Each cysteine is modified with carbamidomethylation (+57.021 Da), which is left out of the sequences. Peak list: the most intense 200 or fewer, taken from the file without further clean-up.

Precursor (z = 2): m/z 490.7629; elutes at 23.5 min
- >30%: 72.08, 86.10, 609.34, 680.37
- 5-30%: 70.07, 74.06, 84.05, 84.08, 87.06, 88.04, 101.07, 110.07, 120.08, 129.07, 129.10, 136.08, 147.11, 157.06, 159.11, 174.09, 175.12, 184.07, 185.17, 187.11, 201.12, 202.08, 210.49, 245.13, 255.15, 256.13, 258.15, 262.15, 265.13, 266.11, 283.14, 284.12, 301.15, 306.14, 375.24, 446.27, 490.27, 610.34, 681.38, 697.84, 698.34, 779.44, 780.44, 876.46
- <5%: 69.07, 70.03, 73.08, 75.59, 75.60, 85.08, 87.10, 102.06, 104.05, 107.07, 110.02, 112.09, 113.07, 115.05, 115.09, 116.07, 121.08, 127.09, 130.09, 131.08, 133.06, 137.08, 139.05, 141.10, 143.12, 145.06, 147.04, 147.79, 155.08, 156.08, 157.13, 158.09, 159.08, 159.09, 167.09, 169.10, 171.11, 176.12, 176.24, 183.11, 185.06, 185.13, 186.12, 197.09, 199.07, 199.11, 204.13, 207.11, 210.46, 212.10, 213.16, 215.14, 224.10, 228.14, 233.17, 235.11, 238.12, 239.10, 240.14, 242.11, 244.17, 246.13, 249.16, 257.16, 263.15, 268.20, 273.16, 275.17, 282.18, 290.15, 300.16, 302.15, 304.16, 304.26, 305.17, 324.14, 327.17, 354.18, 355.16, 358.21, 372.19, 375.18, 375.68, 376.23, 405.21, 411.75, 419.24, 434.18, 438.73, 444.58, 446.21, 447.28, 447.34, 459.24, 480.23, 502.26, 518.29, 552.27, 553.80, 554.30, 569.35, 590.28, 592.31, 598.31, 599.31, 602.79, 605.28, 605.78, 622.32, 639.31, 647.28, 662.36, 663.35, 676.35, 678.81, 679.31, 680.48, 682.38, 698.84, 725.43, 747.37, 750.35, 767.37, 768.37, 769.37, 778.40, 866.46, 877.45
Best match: NSVAYAISR (0.99)
Molecular formula: C42H69N13O14
Monoisotopic mass: 979.5087 Da
Precursor mass error: +2.6 ppm
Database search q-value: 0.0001
Organism: Toxoplasma gondii
Order taken from the database: N1-S2
Peak identities: 175.12 y1 | 262.15 y2 | 375.24 y3 | 446.27 y4 | 609.34 y5 | 680.37 y6 | 779.44 y7 | 202.08 b2 | 301.15 b3 | 372.19 b4 | 158.09 y1-17 | 245.13 y2-17 | 358.21 y3-17 | 592.31 y5-17 | 662.36 y6-18 | 663.35 y6-17 | 184.07 b2-18 | 185.06 b2-17 | 283.14 b3-18 | 284.12 b3-17 | 354.18 b4-18 | 355.16 b4-17 | 87.06 a1 | 174.09 a2 | 273.16 a3 | 143.12 int(VA-28) | 157.13 int(AI-28) | 159.11 int(SV-28) | 169.10 int(SV-18) | 171.11 int(VA) | 183.11 int(IS-18) | 185.13 int(AI) | 187.11 int(SV) | 201.12 int(IS) | 207.11 int(AY-28) | 235.11 int(AY) | 240.14 int(SVA-18) | 258.15 int(SVA) | 306.14 int(AYA) | 405.21 int(VAYA) | 72.08 Imm-V | 86.10 Imm-L/I | 112.09 Imm-R-17 | 136.08 Imm-Y | 73.08 Imm-V isotope | 87.10 Imm-L/I isotope | 137.08 Imm-Y isotope | 176.12 y1 isotope | 263.15 y2 isotope | 302.15 b3 isotope | 376.23 y3 isotope | 447.28 y4 isotope | 610.34 y5 isotope | 681.38 y6 isotope | 682.38 y6 2nd isotope | 780.44 y7 isotope

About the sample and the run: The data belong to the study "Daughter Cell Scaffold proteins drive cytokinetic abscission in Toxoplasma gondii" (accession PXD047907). Organism(s): Toxoplasma gondii GT1. Recorded for this sample: material: tachyzoites. Proteins were digested with trypsin. Analysis was carried out on Q Exactive.